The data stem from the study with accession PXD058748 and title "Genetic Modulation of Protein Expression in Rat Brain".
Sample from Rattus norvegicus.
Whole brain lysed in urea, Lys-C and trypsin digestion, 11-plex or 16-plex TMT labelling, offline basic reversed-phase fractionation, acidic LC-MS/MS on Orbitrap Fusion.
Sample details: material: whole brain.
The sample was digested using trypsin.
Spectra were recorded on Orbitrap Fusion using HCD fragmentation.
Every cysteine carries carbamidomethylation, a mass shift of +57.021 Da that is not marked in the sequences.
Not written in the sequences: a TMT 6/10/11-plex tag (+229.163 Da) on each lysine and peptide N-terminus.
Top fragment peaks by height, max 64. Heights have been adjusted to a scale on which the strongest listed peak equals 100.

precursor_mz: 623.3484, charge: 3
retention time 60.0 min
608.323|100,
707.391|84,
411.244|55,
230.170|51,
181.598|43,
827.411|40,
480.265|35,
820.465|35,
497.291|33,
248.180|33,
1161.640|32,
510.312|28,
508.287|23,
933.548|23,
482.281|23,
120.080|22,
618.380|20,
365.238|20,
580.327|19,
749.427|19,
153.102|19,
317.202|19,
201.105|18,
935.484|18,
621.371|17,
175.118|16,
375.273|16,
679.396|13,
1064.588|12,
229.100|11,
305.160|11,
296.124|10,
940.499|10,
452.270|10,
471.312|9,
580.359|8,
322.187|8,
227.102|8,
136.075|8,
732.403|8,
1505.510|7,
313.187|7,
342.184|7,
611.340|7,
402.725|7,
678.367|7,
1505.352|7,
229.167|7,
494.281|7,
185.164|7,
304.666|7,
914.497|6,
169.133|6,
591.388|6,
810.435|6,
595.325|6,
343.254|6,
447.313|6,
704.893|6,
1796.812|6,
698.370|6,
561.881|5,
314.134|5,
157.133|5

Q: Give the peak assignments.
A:
y1+ +R 175.118
y2+ +F 322.187
y4+ +SV 508.287
y5+ +L 621.371
y6+ +Q 749.427
y7+ +A 820.465
y8+ +L 933.548
y9+ +M 1064.588
y10+ +P 1161.640
b1+ +S 317.202
b2+ +Y 480.265
b3+ +Q 608.323
b4+ +V 707.391
b6+ +PM 935.484
y2-NH3+ 305.160
y6-NH3+ 732.403
a2+ 452.270
a3+ 580.327
a4+ 679.396
int(PM-CO) 201.105
int(PM) 229.100
int(LAQ) 313.187
int(PML) 342.184
imm F 120.080
imm Y 136.075
whole tag 230.170

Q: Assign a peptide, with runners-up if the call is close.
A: SYQVPMLAQLSVFR, probability 0.99

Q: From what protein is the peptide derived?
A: Glia-derived nexin (Serpine2, P07092), residues 214 to 227.

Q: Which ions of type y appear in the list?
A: y1, y2, y4, y5, y6, y7, y8, y9 and y10.

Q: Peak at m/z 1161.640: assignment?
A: Peak m/z 1161.640 -> y10+: the last 10 residues (PMLAQLSVFR), charge 1+.

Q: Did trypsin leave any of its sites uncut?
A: None present.